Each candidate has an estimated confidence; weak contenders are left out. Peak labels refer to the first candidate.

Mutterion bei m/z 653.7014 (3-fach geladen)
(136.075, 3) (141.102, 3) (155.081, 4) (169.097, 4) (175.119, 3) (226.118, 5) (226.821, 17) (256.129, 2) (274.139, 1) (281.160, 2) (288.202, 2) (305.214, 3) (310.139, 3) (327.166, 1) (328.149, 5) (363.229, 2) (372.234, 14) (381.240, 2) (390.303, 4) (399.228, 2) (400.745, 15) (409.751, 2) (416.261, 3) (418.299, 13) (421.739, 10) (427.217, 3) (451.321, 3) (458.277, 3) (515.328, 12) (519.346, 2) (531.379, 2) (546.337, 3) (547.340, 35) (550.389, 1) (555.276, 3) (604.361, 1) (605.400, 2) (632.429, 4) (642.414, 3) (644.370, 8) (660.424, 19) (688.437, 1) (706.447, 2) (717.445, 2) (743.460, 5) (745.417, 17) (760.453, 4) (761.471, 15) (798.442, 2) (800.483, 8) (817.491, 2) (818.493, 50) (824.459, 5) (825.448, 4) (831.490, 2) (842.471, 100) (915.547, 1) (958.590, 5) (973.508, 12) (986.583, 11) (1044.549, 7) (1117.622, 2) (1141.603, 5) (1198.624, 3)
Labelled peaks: y1 +R (175.119) | y2 +L (288.202) | y3 +Q (416.261) | y4 +V (515.328) | y5 +E (644.370) | y6 +T (745.417) | y7 +P (842.471) | y7^2 (421.739) | y8 +M (973.508) | y9 +A (1044.549) | y10 +P (1141.603) | y11 +G (1198.624) | b1 +[TMTpro]-I (418.299) | b2 +E (547.340) | b3 +I (660.424) | b4 +T (761.471) | b5 +G (818.493) | b6 +P (915.547) | b7 +A (986.583) | b8 +M (1117.622) | y7-H2O (824.459) | y7-NH3 (825.448) | b3-H2O (642.414) | b4-H2O (743.460) | b5-H2O (800.483) | a1 (390.303) | a2 (519.346) | a3 (632.429) | a7 (958.590) | int PA-CO (141.102) | int GP (155.081) | int PA (169.097) | int GPA (226.118) | int TGP (256.129) | int PTE-H2O (310.139) | int TGPA (327.166) | int PTE (328.149) | int PTEV (427.217) | int PTEVQ (555.276) | tag ion (305.214)
Sequence: [TMTpro]-IEITGPAMPTEVQLR
Assignment confidence: secure
Could also be: none
Calculated monoisotopic mass: 1958.0831 Da; Mass error: -0.4 ppm; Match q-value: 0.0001; From protein: DUF4097 domain-containing protein (Bd2093, Q6MLC0); Stretches of unproven order: none

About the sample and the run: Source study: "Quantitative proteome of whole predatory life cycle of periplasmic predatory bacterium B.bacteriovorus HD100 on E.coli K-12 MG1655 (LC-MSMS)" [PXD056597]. The sample analysed here came from Bdellovibrio bacteriovorus HD100. Proteins were proteolysed with trypsin. Run on Orbitrap Fusion Lumos.